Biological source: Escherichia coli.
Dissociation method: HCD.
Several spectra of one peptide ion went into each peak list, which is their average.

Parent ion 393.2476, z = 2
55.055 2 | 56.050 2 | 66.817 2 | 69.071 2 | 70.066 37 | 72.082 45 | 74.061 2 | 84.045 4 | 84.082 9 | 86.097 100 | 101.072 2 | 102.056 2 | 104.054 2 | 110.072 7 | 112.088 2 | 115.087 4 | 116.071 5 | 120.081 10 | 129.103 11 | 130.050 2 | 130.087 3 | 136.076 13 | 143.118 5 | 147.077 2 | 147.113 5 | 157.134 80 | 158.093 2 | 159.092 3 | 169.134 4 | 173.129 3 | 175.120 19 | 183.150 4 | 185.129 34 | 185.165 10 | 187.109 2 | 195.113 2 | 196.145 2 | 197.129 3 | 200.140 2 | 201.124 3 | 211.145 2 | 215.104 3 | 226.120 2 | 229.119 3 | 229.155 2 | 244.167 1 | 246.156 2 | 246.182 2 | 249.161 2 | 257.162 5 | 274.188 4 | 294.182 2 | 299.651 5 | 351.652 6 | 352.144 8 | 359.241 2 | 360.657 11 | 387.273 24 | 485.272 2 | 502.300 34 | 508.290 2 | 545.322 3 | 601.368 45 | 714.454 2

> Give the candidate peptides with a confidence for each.
ALVDIVR
Certainty: 99%
Lower-ranked matches: none

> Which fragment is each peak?
| m/z | ion |
|---|---|
| 72.082 | imm V |
| 86.097 | imm L/I |
| 112.088 | imm R-NH3 |
| 157.134 | a_2 |
| 158.093 | y_1-NH3 |
| 175.120 | y_1 |
| 185.129 | b_2 |
| 187.109 | int. VD-CO |
| 201.124 | int. DI-CO |
| 215.104 | int. VD |
| 229.119 | int. DI |
| 257.162 | y_2-NH3 |
| 274.188 | y_2 |
| 387.273 | y_3 |
| 485.272 | y_4-NH3 |
| 502.300 | y_4 |
| 601.368 | y_5 |
| 714.454 | y_6 |